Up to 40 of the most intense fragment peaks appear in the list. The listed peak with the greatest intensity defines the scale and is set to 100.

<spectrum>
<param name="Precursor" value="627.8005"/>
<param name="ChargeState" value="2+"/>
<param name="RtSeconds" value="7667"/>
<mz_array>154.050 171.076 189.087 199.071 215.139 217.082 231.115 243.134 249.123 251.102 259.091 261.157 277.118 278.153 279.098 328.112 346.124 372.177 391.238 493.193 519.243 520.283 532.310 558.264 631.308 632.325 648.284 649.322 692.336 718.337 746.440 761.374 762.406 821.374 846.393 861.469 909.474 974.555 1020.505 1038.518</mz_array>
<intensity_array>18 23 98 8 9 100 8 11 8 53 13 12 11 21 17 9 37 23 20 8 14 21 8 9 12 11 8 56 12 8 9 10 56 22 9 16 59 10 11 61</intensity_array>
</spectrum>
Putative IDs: {"SEEFIEELMK": "99%"}
Modifications: none
Theoretical neutral mass: 1253.5850 Da
Mass error: +1.2 ppm
Explained intensity: 72%
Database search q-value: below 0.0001
Source protein: Succinate dehydrogenase flavoprotein subunit (frdA, O66855)
Neutral mass: 1253.586 Da
Order not shown by the fragments: S1-E2, M9-K10
Peaks accounted for: 189.087 [a2] | 199.071 [b2-H2O] | 215.139 [int. IE-CO] | 217.082 [b2] | 243.134 [int. IE] | 249.123 [int. EF-CO] | 259.091 [int. EE] | 277.118 [int. EF] | 278.153 [y2] | 328.112 [b3-H2O] | 346.124 [b3] | 372.177 [int. IEE] | 391.238 [y3] | 493.193 [b4] | 519.243 [int. EEFI] | 520.283 [y4] | 631.308 [y5-H2O] | 649.322 [y5] | 762.406 [y6] | 909.474 [y7] | 1020.505 [y8-H2O] | 1038.518 [y8]
Probable second peptide in the scan: SPYQEIQVIESPEFGR, charge 3, m/z 626.98; its peaks: 692.336 [y6] | 718.337 [b6] | 821.374 [y7] | 846.393 [b7]

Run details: The sample is from Aquifex aeolicus. Proteolysis: trypsin. Instrument: Q Exactive, HCD.